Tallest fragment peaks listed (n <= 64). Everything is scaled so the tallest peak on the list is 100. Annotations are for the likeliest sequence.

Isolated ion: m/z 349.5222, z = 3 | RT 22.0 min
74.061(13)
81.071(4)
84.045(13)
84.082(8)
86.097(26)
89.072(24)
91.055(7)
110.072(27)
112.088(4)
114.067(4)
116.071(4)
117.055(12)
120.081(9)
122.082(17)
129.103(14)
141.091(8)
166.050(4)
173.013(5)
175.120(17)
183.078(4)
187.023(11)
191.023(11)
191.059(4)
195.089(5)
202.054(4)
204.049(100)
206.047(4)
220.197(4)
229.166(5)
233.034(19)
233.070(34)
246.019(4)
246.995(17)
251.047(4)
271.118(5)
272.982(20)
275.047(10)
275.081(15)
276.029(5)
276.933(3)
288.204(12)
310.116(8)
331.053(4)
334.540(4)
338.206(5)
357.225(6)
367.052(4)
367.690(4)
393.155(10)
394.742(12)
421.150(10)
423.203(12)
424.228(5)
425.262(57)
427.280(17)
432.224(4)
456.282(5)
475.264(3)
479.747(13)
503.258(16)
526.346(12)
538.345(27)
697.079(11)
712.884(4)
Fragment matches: 288.204: y2 +RL, 425.262: y3 +H, 538.345: y4 +I, 338.206: y5^2+ +H, 424.228: y7^2+ +DG, 479.747: y8-NH3^2+, 183.078: b2-NH3, 310.116: int DGH, 84.045: immonium Q-NH3, 86.097: immonium L/I, 110.072: immonium H, 112.088: immonium R-NH3
Call: AQDGHIHRL
Est. probability: 99%
Runners-up: -
Mods: none
Formula: C44H71N17O13
Precursor mass error: +2.9 ppm
Intensity explained: 26%
Cleavages seen: 5 of 8
Residues the ladder does not order: A1-Q2, D3-G4, R8-L9

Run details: The origin of the sample is Homo sapiens. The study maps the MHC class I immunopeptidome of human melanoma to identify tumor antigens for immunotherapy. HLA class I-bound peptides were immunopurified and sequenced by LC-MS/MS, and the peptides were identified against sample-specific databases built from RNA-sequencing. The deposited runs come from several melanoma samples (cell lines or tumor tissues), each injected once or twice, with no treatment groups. The sample: extract: MHC class I immunoprecipitated peptides. Prep note: protease digestion skipped. Acquisition instrument: orbitrap.